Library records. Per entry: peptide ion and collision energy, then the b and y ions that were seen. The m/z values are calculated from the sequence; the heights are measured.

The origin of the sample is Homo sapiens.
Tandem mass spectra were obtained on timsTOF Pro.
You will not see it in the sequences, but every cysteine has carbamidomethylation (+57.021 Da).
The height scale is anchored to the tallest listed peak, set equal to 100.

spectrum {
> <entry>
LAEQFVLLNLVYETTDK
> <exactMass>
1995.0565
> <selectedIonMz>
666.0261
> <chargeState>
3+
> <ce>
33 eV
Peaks
314.1711, 25.8 b3 | 363.1874, 26.9 y3 | 378.6742, 25.8 y6²⁺ | 428.2084, 36.0 y7²⁺ | 442.2296, 25.3 b4 |
464.2351, 10.8 y4 | 589.2980, 61.3 b5 | 593.2777, 25.8 y5 | 688.3665, 28.0 b6 | 756.3410, 100.0 y6 |
801.4505, 20.4 b7 | 855.4094, 49.5 y7 | 906.4749, 17.2 y15²⁺ | 914.5346, 23.7 b8 | 968.4935, 13.4 y8 |
1028.5775, 23.1 b9 | 1082.5364, 21.0 y9 | 1141.6616, 28.5 b10 | 1195.6205, 5.4 y10
}

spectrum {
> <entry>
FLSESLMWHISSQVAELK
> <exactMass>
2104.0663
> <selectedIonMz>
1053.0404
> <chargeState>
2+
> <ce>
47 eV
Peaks
260.1969, 47.9 y2 | 389.2395, 42.5 y3 | 460.2766, 76.7 y4 | 477.2344, 67.1 b4 | 559.3450, 47.9 y5 |
677.3505, 82.2 b6 | 687.4036, 100.0 y6 | 774.4356, 39.7 y7 | 808.3909, 76.7 b7 | 861.4677, 94.5 y8 |
974.5517, 42.5 y9 | 994.4703, 15.1 b8 | 1111.6106, 42.5 y10 | 1131.5292, 52.1 b9 | 1297.6899, 37.0 y11 |
1331.6453, 15.1 b11 | 1428.7303, 69.9 y12
}

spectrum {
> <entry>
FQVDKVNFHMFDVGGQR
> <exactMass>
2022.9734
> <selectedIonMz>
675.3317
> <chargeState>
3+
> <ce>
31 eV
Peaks
276.1343, 60.2 b2 | 360.1990, 28.9 y3 | 375.2027, 35.2 b3 | 416.2216, 33.6 b7²⁺ | 417.2205, 50.8 y4 |
489.7558, 42.2 b8²⁺ | 490.2296, 11.7 b4 | 516.2889, 54.7 y5 | 523.7454, 36.7 y9²⁺ | 558.2853, 31.2 b9²⁺ |
597.2797, 18.0 y10²⁺ | 618.3246, 18.8 b5 | 623.8055, 53.9 b10²⁺ | 631.3158, 44.5 y6 | 654.3011, 18.0 y11²⁺ |
697.3397, 16.4 b11²⁺ | 703.8353, 55.5 y12²⁺ | 717.3930, 17.2 b6 | 767.8828, 48.4 y13²⁺ | 778.3842, 100.0 y7 |
804.3874, 19.5 b13²⁺ | 825.3963, 72.7 y14²⁺ | 831.4359, 7.8 b7 | 832.8981, 87.5 b14²⁺ | 874.9305, 67.2 y15²⁺ |
909.4247, 89.8 y8 | 938.9598, 85.9 y16²⁺ | 978.5043, 36.7 b8 | 1046.4836, 16.4 y9 | 1307.5950, 25.0 y11 |
1406.6633, 7.8 y12
}

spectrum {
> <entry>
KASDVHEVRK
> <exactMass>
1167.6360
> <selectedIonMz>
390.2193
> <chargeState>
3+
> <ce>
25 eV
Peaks
287.1714, 41.0 b3 | 303.2139, 55.8 y2 | 334.6956, 60.6 y5²⁺ | 384.2298, 49.2 y6²⁺ | 402.1983, 31.2 b4 |
402.2823, 28.7 y3 | 441.7432, 36.9 y7²⁺ | 485.2592, 8.2 y8²⁺ | 501.2667, 69.7 b5 | 511.7725, 62.3 b9²⁺ |
520.7778, 63.1 y9²⁺ | 531.3250, 100.0 y4 | 668.3839, 72.9 y5 | 767.4523, 10.7 y6 | 882.4792, 33.6 y7
}

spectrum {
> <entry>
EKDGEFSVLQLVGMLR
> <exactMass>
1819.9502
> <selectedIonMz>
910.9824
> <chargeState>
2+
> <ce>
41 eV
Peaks
258.1448, 32.9 b2 | 288.2030, 52.1 y2 | 373.1718, 74.0 b3 | 476.2650, 69.9 y4 | 559.2358, 72.6 b5 |
575.3334, 65.8 y5 | 688.4174, 35.6 y6 | 706.3043, 49.3 b6 | 793.3363, 53.4 b7 | 816.4760, 100.0 y7 |
892.4047, 84.9 b8 | 929.5601, 60.3 y8 | 1028.6285, 78.1 y9 | 1115.6605, 52.1 y10 | 1262.7289, 46.6 y11
}

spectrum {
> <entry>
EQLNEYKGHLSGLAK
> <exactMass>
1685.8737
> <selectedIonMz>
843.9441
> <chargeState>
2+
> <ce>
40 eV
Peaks
388.2554, 96.4 y4 | 485.2354, 39.3 b4 | 588.3715, 17.9 y6 | 614.2780, 17.9 b5 | 725.4304, 53.6 y7 |
777.3414, 78.6 b6 | 782.4519, 69.6 y8 | 962.4578, 19.6 b8 | 1099.5167, 100.0 b9 | 1212.6007, 17.9 b10 |
1316.6957, 23.2 y12
}

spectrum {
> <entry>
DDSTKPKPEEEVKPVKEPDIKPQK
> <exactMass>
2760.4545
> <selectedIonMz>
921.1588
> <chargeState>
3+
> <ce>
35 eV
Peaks
275.1714, 45.7 y2 | 318.0932, 38.0 b3 | 372.2242, 67.4 y3 | 419.1409, 52.2 b4 | 613.4032, 28.3 y5 |
628.7857, 48.9 b11²⁺ | 639.8745, 53.3 y11²⁺ | 678.3199, 48.9 b12²⁺ | 728.4301, 44.6 y6 | 742.3674, 93.5 b13²⁺ |
772.3835, 12.0 b7 | 825.4829, 25.0 y7 | 947.0200, 14.1 y16²⁺ | 968.9968, 53.3 b17²⁺ | 995.5464, 28.3 y17²⁺ |
1075.0366, 100.0 b19²⁺ | 1108.1202, 38.0 y19²⁺ | 1131.5786, 15.2 b20²⁺ | 1195.6261, 37.0 b21²⁺ | 1278.7416, 12.0 y11
}

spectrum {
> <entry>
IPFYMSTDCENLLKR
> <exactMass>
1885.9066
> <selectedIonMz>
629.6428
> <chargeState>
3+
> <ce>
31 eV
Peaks
416.2980, 42.8 y3 | 574.7900, 90.0 y9²⁺ | 618.3061, 34.3 y10²⁺ | 652.3163, 64.3 b5 | 683.8263, 55.7 y11²⁺ |
765.3580, 32.9 y12²⁺ | 772.4676, 30.0 y6 | 838.8922, 38.6 y13²⁺ | 840.3961, 100.0 b7 | 887.4186, 80.0 y14²⁺ |
932.4982, 35.7 y7 | 1235.6049, 64.3 y10 | 1366.6454, 71.4 y11
}